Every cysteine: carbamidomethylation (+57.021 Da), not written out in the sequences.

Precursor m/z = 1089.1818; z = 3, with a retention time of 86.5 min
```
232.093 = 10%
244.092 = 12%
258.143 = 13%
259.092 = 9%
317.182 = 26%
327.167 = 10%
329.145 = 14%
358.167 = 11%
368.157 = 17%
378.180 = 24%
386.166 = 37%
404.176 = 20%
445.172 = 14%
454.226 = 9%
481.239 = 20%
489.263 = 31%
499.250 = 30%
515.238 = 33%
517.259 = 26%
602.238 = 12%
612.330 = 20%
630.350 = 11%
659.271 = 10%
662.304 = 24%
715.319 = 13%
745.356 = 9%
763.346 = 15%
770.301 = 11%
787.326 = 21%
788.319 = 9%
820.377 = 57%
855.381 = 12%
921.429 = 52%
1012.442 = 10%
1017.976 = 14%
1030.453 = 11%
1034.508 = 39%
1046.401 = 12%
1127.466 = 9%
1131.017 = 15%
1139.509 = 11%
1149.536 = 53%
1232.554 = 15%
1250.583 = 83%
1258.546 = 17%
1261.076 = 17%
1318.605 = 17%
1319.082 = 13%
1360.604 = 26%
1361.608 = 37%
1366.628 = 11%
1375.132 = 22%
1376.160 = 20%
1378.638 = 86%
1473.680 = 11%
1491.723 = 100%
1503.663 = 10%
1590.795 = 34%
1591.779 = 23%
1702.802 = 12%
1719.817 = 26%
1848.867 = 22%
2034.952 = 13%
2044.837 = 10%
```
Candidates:
1. TASSGILDGSVQDWEEVIQTDLTGTFHCAK (0.99)
Theoretical neutral mass: 3264.5245 Da | Precursor error: -0.3 ppm | Bonds covered: 21 of 29 | Order taken from the database: T1-G5, S10-V11, Q12-D13, C28-K30
Marked peaks: 378.180: y3, 515.238: y4, 662.304: y5, 763.346: y6, 820.377: y7, 921.429: y8, 1034.508: y9, 1149.536: y10, 1250.583: y11, 1378.638: y12, 1491.723: y13, 1590.795: y14, 1719.817: y15, 1848.867: y16, 2034.952: y17, 1017.976: y17(2+), 1139.509: y19(2+), 1232.554: y21(2+), 1261.076: y22(2+), 1318.605: y23(2+), 1375.132: y24(2+), 404.176: b5, 517.259: b6, 630.350: b7, 745.356: y6-H2O, 1361.608: y12-NH3, 1702.802: y15-NH3, 1131.017: y19-NH3(2+), 1366.628: y24-NH3(2+), 329.145: b4-H2O, 386.166: b5-H2O, 499.250: b6-H2O, 612.330: b7-H2O, 489.263: a6, 232.093: int. SSG, 244.092: int. QD, 258.143: int. SGI, 259.092: int. EE, 445.172: int. WEE

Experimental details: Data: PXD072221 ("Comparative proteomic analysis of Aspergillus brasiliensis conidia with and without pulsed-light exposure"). Organism(s): Aspergillus brasiliensis CBS 101740. Recorded for this sample: strain: CBS 101740; material: conidia; treatment: pulsed light; dose: 1.24 J/cm2. Enzymatic digestion was performed using trypsin. Spectra were acquired on Q Exactive HF.